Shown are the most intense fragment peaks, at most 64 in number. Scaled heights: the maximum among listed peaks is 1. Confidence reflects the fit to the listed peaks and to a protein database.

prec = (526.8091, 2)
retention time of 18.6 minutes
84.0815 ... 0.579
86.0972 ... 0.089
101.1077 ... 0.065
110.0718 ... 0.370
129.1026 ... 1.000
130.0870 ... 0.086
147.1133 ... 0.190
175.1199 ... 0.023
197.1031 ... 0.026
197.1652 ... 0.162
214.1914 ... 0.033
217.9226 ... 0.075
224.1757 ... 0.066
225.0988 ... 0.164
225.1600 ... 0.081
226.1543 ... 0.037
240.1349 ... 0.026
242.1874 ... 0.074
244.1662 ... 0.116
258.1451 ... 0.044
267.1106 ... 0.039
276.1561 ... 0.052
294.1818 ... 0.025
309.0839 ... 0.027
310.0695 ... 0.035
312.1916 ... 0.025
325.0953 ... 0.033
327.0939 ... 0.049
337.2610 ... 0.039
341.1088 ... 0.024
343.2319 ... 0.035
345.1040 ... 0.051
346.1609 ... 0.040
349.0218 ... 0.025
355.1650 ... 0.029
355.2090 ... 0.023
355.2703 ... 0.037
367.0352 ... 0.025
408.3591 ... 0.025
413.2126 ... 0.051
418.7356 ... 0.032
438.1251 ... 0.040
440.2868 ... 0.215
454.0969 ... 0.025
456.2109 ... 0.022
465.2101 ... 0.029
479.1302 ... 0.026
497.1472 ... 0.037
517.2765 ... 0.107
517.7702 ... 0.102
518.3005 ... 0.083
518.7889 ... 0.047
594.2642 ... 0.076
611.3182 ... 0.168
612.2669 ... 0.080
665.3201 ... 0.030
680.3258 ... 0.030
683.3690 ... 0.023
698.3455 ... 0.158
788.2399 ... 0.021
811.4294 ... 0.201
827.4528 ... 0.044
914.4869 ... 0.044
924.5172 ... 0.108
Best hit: KLLSPTHEK
Match confidence: very high
Modifications: none
Molecular formula: C47H81N13O14
Mass error: +1.0 ppm
Intensity explained: 64%
Bonds covered: 7 of 8
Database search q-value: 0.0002
Protein: Ubiquitin carboxyl-terminal hydrolase 10 (Usp10, P52479)
Protein positions: 538-546
Species: Mus musculus
Identified fragments: 129.10 is y1-H2O; 84.08 is immonium K-NH3; 110.07 is immonium H; 811.43 is y7; 147.11 is y1; 611.32 is y5; 698.35 is y6; 924.52 is y8; 86.10 is immonium L/I; 130.09 is y1-NH3; 518.30 is precursor-NH3^2+; 225.16 is b2-NH3; 242.19 is b2; 224.18 is b2-H2O; 101.11 is a1; 276.16 is y2; 413.21 is y3; 258.15 is y2-H2O; 337.26 is b3-H2O; 355.27 is b3; 214.19 is a2; 680.33 is y6-H2O; 465.21 is internal PTHE; 312.19 is b6-NH3^2+

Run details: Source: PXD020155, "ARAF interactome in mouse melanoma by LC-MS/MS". Sampled organism(s): Mus musculus. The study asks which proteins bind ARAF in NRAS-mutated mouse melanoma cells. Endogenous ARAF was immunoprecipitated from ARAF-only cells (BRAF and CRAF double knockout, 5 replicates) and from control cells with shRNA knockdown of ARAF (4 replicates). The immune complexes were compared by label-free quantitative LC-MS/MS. The sample: strain: NRAS-mutated mouse melanoma cells; material: cultured melanoma cells; medium: HAM F-12 with 10% fetal bovine serum; extract: anti-ARAF immunoprecipitation, on-bead tryptic digest. enzyme=trypsin. Mass spectrometer: Q Exactive HF-X. Fragmentation method: HCD.